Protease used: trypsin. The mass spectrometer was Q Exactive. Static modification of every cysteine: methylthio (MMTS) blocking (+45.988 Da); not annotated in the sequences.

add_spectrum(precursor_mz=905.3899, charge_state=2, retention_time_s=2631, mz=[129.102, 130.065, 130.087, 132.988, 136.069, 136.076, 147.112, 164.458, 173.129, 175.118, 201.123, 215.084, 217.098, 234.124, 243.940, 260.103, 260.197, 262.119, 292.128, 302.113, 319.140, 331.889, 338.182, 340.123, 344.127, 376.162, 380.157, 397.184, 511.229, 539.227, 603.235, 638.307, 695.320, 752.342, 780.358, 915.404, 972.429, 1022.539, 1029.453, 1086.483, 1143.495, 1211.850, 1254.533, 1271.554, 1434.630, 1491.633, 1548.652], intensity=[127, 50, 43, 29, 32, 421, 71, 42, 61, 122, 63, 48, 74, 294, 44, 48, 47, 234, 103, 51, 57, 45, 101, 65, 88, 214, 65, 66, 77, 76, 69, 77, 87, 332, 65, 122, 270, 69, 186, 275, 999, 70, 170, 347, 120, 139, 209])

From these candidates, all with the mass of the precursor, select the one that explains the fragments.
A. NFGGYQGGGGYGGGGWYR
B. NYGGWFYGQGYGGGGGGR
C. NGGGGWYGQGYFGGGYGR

NFGGYQGGGGYGGGGWYR (A).

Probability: 99%
Annotated peaks: y1 = 175.12, y2 = 338.18, y5 = 638.31, y6 = 695.32, y7 = 752.34, y8 = 915.40, y9 = 972.43, y10 = 1029.45, y11 = 1086.48, y12 = 1143.50, y13 = 1271.55, y14 = 1434.63, y15 = 1491.63, y16 = 1548.65, b2 = 262.12, b3 = 319.14, b4 = 376.16, b5 = 539.23, y13-NH3 = 1254.53, b3-NH3 = 302.11, a2 = 234.12, a5 = 511.23, internal-YQ = 292.13, Y immonium = 136.08